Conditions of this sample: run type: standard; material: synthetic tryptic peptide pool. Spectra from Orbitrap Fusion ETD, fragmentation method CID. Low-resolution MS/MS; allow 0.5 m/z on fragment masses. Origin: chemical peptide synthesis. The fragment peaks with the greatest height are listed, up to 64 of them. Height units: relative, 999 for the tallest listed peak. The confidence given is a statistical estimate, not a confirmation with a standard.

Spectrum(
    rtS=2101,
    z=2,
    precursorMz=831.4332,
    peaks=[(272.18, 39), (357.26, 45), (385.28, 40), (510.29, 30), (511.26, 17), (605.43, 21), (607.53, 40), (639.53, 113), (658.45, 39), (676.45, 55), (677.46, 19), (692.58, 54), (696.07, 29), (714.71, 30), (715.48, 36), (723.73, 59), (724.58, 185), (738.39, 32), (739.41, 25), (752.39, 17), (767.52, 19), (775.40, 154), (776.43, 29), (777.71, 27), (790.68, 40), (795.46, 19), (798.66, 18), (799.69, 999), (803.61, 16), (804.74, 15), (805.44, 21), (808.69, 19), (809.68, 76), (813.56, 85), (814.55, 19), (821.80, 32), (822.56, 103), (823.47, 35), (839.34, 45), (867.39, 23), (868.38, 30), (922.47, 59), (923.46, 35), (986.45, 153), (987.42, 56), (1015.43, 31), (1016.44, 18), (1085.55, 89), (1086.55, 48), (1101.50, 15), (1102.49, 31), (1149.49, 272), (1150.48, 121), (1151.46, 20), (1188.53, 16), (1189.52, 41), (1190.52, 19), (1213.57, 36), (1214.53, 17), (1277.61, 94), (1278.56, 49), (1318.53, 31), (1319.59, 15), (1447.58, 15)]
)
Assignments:
605.43,y5+
752.39,y6+
839.34,y7+
986.45,y8+
1149.49,y9+
1277.61,y10+
639.53,y10++
696.07,y11++
724.58,y12++
272.18,b3+
385.28,b4+
676.45,b6+
823.47,b7+
658.45,b6-H2O+
805.44,b7-H2O+
822.56,parent-H2O++
677.46,b6+ iso1
987.42,y8+ iso1
1150.48,y9+ iso1
1278.56,y10+ iso1
Suggested sequence: TLGIKYFSM[Oxidation]TEVTR
Certainty: firm
Elemental formula: C74H120N18O23S; Mass error: +1.4 ppm; Explained intensity: 37%; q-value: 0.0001; Measured neutral mass: 1660.852 Da; Stretches of unproven order: T1-L2, T10-R14